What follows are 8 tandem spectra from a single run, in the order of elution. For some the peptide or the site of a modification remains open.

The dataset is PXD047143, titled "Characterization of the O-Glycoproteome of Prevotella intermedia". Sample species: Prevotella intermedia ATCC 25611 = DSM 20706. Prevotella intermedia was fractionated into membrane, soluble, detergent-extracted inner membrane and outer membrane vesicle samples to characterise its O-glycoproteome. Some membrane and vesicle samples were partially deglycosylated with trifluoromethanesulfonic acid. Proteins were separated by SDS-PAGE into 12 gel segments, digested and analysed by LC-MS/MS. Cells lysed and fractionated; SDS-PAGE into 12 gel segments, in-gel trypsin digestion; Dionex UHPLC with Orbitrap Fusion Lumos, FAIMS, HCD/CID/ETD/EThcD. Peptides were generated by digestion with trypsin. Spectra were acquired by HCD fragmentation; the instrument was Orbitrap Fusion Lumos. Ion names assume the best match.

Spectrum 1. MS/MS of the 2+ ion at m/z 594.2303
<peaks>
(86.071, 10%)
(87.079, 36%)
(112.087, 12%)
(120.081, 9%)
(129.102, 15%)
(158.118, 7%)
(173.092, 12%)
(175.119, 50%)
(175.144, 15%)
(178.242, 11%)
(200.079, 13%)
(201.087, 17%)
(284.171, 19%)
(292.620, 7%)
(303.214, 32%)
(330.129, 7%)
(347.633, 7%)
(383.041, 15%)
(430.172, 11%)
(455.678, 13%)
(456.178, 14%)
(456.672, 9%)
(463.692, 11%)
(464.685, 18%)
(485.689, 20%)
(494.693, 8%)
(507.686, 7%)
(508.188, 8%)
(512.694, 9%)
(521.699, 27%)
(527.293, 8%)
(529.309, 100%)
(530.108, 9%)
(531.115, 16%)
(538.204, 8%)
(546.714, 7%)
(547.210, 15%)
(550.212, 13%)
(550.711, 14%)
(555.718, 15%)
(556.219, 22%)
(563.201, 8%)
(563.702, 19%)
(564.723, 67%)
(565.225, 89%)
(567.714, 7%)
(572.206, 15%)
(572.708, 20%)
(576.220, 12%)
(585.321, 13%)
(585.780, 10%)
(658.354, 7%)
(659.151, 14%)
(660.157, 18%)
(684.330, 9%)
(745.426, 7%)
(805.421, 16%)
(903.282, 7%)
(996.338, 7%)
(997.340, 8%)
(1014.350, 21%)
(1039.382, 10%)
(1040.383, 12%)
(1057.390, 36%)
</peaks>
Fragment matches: 175.12 [y1 +R] | 303.21 [y2 +K] | 529.31 [y4 +PE] | 658.35 [y5 +E] | 805.42 [y6 +F] | 201.09 [b2 +AE] | 383.04 [b3 +E[Cation:Fe]] | 530.11 [b4 +F] | 659.15 [b5 +E] | 173.09 [a2] | 112.09 [Imm-R-NH3] | 120.08 [Imm-F]
Likeliest peptide: AEEFEPEKR plus an iron(III) ion in place of three protons (+52.911 Da), site not determined
Confidence in the match: 90%
Close rivals: -
Observed mass: 1186.446 Da

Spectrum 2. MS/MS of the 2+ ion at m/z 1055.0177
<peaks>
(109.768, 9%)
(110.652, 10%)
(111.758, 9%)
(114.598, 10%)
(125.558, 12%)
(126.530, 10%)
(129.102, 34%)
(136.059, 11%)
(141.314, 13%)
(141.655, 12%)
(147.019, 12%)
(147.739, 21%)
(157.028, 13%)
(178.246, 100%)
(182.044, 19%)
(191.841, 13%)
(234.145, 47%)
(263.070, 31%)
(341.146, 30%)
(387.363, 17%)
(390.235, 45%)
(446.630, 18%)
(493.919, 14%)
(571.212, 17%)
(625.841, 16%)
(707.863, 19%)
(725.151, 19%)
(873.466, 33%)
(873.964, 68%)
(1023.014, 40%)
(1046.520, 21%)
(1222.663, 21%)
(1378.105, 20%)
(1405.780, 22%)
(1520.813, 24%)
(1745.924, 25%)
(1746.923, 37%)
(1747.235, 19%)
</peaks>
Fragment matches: 234.15 [y2 +SK] | 390.24 [y4 +GV] | 1405.78 [y13] | 1520.81 [y14 +D] | 1745.92 [y16 +PQ] | 873.47 [y16++] | 263.07 [b2 +DM[Oxidation]] | 129.10 [y1-H2O] | 1023.01 [p-CH4SO++] | 341.15 [internal PQD] | 873.96 [y16++ isotope] | 1746.92 [y16 isotope]
Likeliest peptide: DM[Oxidation]TPQDTVQRPGTIYGVSK
Confidence in the match: 90%
Close rivals: -
Molecular formula: C89H145N25O32S | Calculated monoisotopic mass: 2108.0208 Da | Precursor mass error: +0.0 ppm | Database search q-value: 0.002 | Observed mass: 2108.021 Da | Order not fixed by the main ion series: D1-M2, P4-Q5, T7-Y15, G16-V17, S18-K19

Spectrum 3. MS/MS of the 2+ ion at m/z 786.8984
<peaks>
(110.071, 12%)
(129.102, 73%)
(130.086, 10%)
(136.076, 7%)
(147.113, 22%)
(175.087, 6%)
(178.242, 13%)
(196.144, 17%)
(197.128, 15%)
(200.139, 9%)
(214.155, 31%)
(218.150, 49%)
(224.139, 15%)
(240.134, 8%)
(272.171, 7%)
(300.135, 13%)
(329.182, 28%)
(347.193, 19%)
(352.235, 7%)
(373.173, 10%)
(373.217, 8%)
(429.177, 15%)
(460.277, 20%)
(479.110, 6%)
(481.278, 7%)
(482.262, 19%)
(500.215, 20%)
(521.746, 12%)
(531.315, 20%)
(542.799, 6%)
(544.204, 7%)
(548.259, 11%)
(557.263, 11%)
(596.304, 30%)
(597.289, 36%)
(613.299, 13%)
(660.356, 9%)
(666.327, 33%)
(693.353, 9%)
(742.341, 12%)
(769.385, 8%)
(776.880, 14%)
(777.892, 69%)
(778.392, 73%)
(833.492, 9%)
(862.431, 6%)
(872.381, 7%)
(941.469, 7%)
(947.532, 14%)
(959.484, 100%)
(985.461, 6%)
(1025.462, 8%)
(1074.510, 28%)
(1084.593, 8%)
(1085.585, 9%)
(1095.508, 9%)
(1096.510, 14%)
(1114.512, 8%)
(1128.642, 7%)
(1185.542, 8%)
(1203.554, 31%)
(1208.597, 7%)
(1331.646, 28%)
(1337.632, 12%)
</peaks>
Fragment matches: 147.11 [y1 +K] | 218.15 [y2 +A] | 347.19 [y3 +E] | 460.28 [y4 +I] | 531.32 [y5 +A] | 660.36 [y6 +E] | 862.43 [y7 +W[Oxidation]] | 959.48 [y8 +P] | 1074.51 [y9 +D] | 1203.55 [y10 +E] | 1331.65 [y11 +K] | 666.33 [y11++] | 521.75 [b8++] | 557.26 [b9++ +A] | 129.10 [y1-H2O] | 130.09 [y1-NH3] | 200.14 [y2-H2O] | 329.18 [y3-H2O] | 941.47 [y8-H2O] | 1185.54 [y10-H2O] | 224.14 [b2-H2O] | 352.24 [b3-H2O] | 481.28 [b4-H2O] | 482.26 [b4-NH3] | 596.30 [b5-H2O] | 597.29 [b5-NH3] | 693.35 [b6-H2O] | 1025.46 [b8-NH3] | 1095.51 [b9-H2O] | 548.26 [b9-H2O++] | 1208.60 [b10-H2O] | 1337.63 [b11-H2O] | 214.16 [a2] | 777.89 [p-H2O++] | 778.39 [p-NH3++] | 300.14 [internal PW[Oxidation]] | 373.17 [internal KED] | 429.18 [internal PW[Oxidation]E] | 500.22 [internal PW[Oxidation]EA] | 544.20 [internal EDPW[Oxidation]] | 613.30 [internal PW[Oxidation]EAI] | 742.34 [internal PW[Oxidation]EAIE]
Likeliest peptide: QLKEDPW[Oxidation]EAIEAK
Confidence in the match: 75%
Close rivals: -
Observed mass: 1571.782 Da

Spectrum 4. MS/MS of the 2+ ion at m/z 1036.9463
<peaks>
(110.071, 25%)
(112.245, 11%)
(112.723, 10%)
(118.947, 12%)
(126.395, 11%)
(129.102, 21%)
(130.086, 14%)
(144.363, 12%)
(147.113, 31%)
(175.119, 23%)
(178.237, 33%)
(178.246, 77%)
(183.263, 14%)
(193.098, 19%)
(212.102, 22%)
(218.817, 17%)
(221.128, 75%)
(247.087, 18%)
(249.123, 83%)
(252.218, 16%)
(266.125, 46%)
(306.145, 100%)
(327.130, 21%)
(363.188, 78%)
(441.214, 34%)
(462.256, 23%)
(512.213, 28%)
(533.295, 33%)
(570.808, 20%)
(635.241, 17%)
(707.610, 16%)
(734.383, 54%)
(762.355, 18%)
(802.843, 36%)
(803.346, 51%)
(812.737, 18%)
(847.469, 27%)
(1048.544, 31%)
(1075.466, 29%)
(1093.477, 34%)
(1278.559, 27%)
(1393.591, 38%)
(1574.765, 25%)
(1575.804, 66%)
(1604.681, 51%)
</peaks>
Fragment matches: 147.11 [y1 +K] | 363.19 [y3 +SE] | 462.26 [y4 +V] | 533.30 [y5 +A] | 762.36 [y7 +ND] | 1093.48 [y9 +W[Oxidation]E] | 1278.56 [y11 +GQ] | 1393.59 [y12 +D] | 1604.68 [y14 +PN] | 802.84 [y14++] | 249.12 [b2 +TF] | 306.15 [b3 +G] | 129.10 [y1-H2O] | 130.09 [y1-NH3] | 1075.47 [y9-H2O] | 221.13 [a2] | 212.10 [internal PN] | 327.13 [internal PND] | 512.21 [internal PNDGQ] | 803.35 [y14++ isotope]
Likeliest peptide: TFGYPNDGQW[Oxidation]ENDAVSEK
Confidence in the match: 75%
Close rivals: -
Observed mass: 2071.878 Da

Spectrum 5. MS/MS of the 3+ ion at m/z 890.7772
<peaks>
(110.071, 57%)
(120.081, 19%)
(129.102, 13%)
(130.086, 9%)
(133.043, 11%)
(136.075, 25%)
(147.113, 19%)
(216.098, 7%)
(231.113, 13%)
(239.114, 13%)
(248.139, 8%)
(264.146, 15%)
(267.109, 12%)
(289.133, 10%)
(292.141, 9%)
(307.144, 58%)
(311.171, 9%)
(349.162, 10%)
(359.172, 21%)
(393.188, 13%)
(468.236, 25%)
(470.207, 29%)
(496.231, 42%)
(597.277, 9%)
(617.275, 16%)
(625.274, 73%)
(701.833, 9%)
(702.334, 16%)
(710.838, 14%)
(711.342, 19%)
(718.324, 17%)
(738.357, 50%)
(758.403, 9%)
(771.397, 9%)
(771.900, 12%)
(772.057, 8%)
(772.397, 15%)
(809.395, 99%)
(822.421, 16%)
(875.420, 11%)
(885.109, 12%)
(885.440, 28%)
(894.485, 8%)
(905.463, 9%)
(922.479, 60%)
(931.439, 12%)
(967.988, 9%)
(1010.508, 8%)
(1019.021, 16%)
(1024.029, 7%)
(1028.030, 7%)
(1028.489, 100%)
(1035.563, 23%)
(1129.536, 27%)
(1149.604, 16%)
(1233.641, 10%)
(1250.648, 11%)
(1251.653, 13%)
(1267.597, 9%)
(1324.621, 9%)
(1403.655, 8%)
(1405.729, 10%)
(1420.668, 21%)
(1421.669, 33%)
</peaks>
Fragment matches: 147.11 [y1 +K] | 307.14 [y2 +C[Carbamidomethyl]] | 470.21 [y3 +Y] | 617.28 [y4 +F] | 718.32 [y5 +T] | 931.44 [y8 +GGV] | 1028.49 [y9 +P] | 1129.54 [y10 +T] | 1420.67 [y13 +PGH] | 710.84 [y13++] | 231.11 [b2 +[Delta:H(2)C(2)]-FG] | 359.17 [b3 +Q] | 496.23 [b4 +H] | 625.27 [b5 +E] | 738.36 [b6 +L] | 809.40 [b7 +A] | 922.48 [b8 +I] | 1035.56 [b9 +I] | 1149.60 [b10 +N] | 1250.65 [b11 +T] | 771.40 [b14++ +PGH] | 129.10 [y1-H2O] | 130.09 [y1-NH3] | 289.13 [y2-H2O] | 701.83 [y13-H2O++] | 1019.02 [b20-NH3++] | 468.24 [a4] | 597.28 [a5] | 894.49 [a8] | 885.11 [p-NH3+++] | 216.10 [internal NT] | 239.11 [internal HT] | 267.11 [internal HE] | 292.14 [internal PGH] | 311.17 [internal PGGV] | 393.19 [internal TPGH] | 110.07 [Imm-H] | 120.08 [Imm-F] | 133.04 [Imm-C(cam)] | 136.08 [Imm-Y] | 711.34 [y13++ isotope] | 771.90 [b14++ isotope] | 772.40 [b14++ 2nd isotope] | 885.44 [p-NH3+++ isotope] | 1251.65 [b11 isotope] | 1421.67 [y13 isotope]
Likeliest peptide: [Delta:H(2)C(2)]-FGQHELAIINTPGHTPGGVTFYC[Carbamidomethyl]K
Confidence in the match: 85%
Close rivals: -
Calculated monoisotopic mass: 2669.3060 Da | Precursor mass error: +1.4 ppm | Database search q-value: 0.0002 | Observed mass: 2669.310 Da | Order not fixed by the main ion series: F1-G2, P12-H14, G17-V19

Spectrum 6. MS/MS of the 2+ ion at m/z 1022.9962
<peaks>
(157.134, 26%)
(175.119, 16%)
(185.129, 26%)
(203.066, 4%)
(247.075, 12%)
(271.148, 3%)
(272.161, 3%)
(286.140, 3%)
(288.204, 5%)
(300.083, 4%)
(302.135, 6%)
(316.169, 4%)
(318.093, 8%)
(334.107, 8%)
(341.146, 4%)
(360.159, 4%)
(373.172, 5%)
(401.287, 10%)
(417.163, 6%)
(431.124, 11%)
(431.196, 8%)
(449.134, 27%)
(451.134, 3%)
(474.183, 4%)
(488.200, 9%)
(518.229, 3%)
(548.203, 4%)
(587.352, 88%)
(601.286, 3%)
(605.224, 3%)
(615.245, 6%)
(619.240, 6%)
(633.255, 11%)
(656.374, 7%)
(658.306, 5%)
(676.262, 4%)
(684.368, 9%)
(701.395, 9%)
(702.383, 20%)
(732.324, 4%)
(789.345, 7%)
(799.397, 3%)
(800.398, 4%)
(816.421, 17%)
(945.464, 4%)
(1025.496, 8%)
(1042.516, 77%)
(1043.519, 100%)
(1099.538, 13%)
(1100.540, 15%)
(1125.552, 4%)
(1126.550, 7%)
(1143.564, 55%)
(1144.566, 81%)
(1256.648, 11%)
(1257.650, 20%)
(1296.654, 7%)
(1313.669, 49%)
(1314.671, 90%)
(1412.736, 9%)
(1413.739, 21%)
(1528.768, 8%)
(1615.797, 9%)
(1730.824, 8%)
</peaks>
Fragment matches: 175.12 [y1 +R] | 288.20 [y2 +I] | 401.29 [y3 +L] | 587.35 [y5 +GE] | 702.38 [y6 +N[Deamidated]] | 816.42 [y7 +N] | 945.46 [y8 +E] | 1042.52 [y9 +P] | 1143.56 [y10 +T] | 1256.65 [y11 +I] | 1313.67 [y12 +G] | 1412.74 [y13 +V] | 185.13 [b2 +AI] | 316.17 [b3 +M] | 431.20 [b4 +D] | 518.23 [b5 +S] | 633.26 [b6 +D] | 732.32 [b7 +V] | 789.35 [b8 +G] | 684.37 [y6-H2O] | 799.40 [y7-NH3] | 1025.50 [y9-NH3] | 1125.55 [y10-H2O] | 1296.65 [y12-NH3] | 615.25 [b6-H2O] | 157.13 [a2] | 203.07 [internal DS] | 247.08 [internal MD] | 272.16 [internal GIT] | 300.08 [internal DSD-H2O] | 302.14 [internal SDV] | 318.09 [internal DSD] | 334.11 [internal MDS] | 341.15 [internal PEN] | 360.16 [internal IMD] | 417.16 [internal DSDV] | 449.13 [internal MDSD] | 1043.52 [y9 isotope]
Likeliest peptide: AIMDSDVGITPENN[Deamidated]GELIR
Confidence in the match: 85%
Close rivals: AIMDSDVGITPEN[Deamidated]NGELIR, 10%
Molecular formula: C85H141N23O33S | Calculated monoisotopic mass: 2043.9783 Da | Precursor mass error: -0.2 ppm | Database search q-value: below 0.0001 | Observed mass: 2043.978 Da | Order not fixed by the main ion series: A1-I2, G15-E16

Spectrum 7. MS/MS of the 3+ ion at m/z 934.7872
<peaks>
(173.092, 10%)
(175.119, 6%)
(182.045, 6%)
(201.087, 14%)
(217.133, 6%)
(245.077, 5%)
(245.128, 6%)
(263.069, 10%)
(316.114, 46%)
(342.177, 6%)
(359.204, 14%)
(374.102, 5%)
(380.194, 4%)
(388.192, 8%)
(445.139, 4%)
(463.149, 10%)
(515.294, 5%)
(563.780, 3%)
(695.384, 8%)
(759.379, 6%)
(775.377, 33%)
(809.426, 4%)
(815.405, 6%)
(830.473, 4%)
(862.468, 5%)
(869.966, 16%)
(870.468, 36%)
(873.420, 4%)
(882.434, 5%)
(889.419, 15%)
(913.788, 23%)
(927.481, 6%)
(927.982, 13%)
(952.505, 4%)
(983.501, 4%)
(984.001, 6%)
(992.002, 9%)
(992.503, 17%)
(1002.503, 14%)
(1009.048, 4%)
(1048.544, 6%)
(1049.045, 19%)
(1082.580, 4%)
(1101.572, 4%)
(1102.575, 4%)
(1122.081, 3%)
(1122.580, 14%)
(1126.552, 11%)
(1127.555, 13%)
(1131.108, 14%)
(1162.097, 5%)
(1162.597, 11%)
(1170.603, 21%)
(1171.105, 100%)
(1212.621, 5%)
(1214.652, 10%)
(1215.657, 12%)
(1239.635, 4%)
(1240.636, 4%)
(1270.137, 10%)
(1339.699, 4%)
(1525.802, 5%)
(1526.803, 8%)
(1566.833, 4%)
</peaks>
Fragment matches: 175.12 [y1 +R] | 359.20 [y3 +PS] | 515.29 [y5 +GV] | 775.38 [y7 +PM[Dioxidation]] | 388.19 [y7++] | 889.42 [y8 +N] | 1002.50 [y9 +L] | 1101.57 [y10 +V] | 1214.65 [y11 +L] | 1525.80 [y14 +PVD] | 869.97 [y16++ +GR] | 927.48 [y17++ +D] | 992.00 [y18++ +E] | 1048.54 [y19++ +L] | 1122.08 [y20++ +F] | 1170.60 [y21++ +P] | 201.09 [b2 +AE] | 316.11 [b3 +D] | 463.15 [b4 +M[Oxidation]] | 342.18 [y3-NH3] | 1162.10 [y21-NH3++] | 445.14 [b4-H2O] | 173.09 [a2] | 927.98 [y17++ isotope] | 992.50 [y18++ isotope] | 1102.58 [y10 isotope] | 1162.60 [y21-NH3++ isotope] | 1215.66 [y11 isotope] | 1526.80 [y14 isotope]
Likeliest peptide: AEDM[Oxidation]PFLEDGRPVDLVLNPM[Dioxidation]GVPSR
Confidence in the match: 90%
Close rivals: -
Molecular formula: C120H192N32O41S2 | Calculated monoisotopic mass: 2801.3364 Da | Precursor mass error: +1.2 ppm | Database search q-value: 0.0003 | Observed mass: 2801.340 Da | Order not fixed by the main ion series: A1-E2, G10-R11, P12-D14, P19-M20, G21-V22, P23-S24

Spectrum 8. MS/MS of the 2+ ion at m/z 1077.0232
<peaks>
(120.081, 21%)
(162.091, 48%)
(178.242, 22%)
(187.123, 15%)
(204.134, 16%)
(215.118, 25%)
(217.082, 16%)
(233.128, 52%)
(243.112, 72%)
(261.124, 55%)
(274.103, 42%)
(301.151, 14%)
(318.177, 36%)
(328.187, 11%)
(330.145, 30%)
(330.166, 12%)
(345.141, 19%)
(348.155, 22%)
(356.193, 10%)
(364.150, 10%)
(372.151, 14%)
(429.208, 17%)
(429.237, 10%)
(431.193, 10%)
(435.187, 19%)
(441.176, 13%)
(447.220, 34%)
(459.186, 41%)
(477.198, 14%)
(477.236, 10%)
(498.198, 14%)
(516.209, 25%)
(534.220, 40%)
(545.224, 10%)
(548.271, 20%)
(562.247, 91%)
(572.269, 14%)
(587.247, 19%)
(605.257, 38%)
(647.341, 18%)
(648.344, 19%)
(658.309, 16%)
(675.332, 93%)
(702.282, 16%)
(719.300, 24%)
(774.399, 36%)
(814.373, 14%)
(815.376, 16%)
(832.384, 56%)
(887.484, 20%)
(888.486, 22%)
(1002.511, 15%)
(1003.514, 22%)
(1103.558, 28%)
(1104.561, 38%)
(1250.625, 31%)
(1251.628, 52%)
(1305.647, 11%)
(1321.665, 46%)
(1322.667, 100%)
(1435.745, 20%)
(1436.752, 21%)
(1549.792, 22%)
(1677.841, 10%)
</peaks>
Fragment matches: 204.13 [y2 +GK] | 318.18 [y3 +N] | 447.22 [y4 +E] | 562.25 [y5 +D] | 675.33 [y6 +I] | 774.40 [y7 +V] | 887.48 [y8 +L] | 1002.51 [y9 +D] | 1103.56 [y10 +T] | 1250.63 [y11 +F] | 1321.67 [y12 +A] | 261.12 [b2 +[Acetyl]-FA] | 348.16 [b3 +S] | 477.20 [b4 +E] | 534.22 [b5 +G] | 605.26 [b6 +A] | 719.30 [b7 +N] | 832.38 [b8 +I] | 301.15 [y3-NH3] | 429.21 [y4-H2O] | 545.22 [y5-NH3] | 658.31 [y6-NH3] | 243.11 [b2-H2O] | 330.15 [b3-H2O] | 459.19 [b4-H2O] | 516.21 [b5-H2O] | 587.25 [b6-H2O] | 814.37 [b8-H2O] | 162.09 [a1] | 233.13 [a2] | 217.08 [internal SE] | 274.10 [internal SEG] | 328.19 [internal DLV] | 330.17 [internal TDL] | 345.14 [internal ASEG] | 356.19 [internal GANI] | 364.15 [internal FTD] | 372.15 [internal EGAN] | 429.24 [internal TDLV] | 435.19 [internal AFTD] | 477.24 [internal FTDL] | 120.08 [Imm-F] | 888.49 [y8 isotope] | 1104.56 [y10 isotope]
Likeliest peptide: [Acetyl]-FASEGANIAFTDLVIDENGK
Confidence in the match: 80%
Close rivals: -
Observed mass: 2152.032 Da